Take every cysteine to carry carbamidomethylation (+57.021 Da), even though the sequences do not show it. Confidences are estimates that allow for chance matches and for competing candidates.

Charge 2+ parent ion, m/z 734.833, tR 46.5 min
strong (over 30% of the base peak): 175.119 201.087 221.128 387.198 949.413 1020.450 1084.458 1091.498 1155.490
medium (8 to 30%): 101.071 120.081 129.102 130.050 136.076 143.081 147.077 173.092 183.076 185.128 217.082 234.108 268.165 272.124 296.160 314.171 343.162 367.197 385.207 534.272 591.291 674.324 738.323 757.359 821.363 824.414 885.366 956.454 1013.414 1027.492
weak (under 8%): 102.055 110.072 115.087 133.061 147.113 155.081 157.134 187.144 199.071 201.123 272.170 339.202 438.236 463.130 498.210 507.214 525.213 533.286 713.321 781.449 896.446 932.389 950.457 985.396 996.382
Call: EAIAAQM[Oxidation]M[Oxidation]GFPDR - 99%
Calculated monoisotopic mass: 1467.6486 Da
Backbone bonds with an ion: 10 of 12
Residues the ladder does not order: E1-A2, P11-D12
Peak assignments: 101.071 Imm-Q; 102.055 a1; 115.087 internal-AA-CO; 120.081 Imm-F; 143.081 internal-AA; 157.134 internal-AI-CO; 173.092 a2; 175.119 y1; 183.076 b2-H2O; 185.128 internal-AI; 201.087 b2; 296.160 b3-H2O; 314.171 b3; 367.197 b4-H2O; 385.207 b4; 387.198 y3; 438.236 b5-H2O; 498.210 y8-H2O^2+; 507.214 y8^2+; 534.272 y4; 591.291 y5; 674.324 y6-CH4SO; 713.321 b7-H2O; 738.323 y6; 821.363 y7-CH4SO; 885.366 y7; 949.413 y8-CH4SO; 996.382 y8-NH3; 1013.414 y8; 1020.450 y9-CH4SO; 1084.458 y9; 1091.498 y10-CH4SO; 1155.490 y10

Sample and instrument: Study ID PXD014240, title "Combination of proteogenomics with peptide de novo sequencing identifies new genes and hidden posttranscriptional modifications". Organism(s): Sordaria macrospora. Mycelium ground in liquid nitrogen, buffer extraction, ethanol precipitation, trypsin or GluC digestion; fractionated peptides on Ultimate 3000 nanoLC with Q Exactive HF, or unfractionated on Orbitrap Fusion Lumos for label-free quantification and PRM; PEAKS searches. Experimental condition: strain: R19027 (wild type); genotype: wild type; genome: PRJNA391581; material: mycelium; time: 7 days; medium: BMM liquid medium; method: trypsin digestion, pH 8. The sample was digested using trypsin.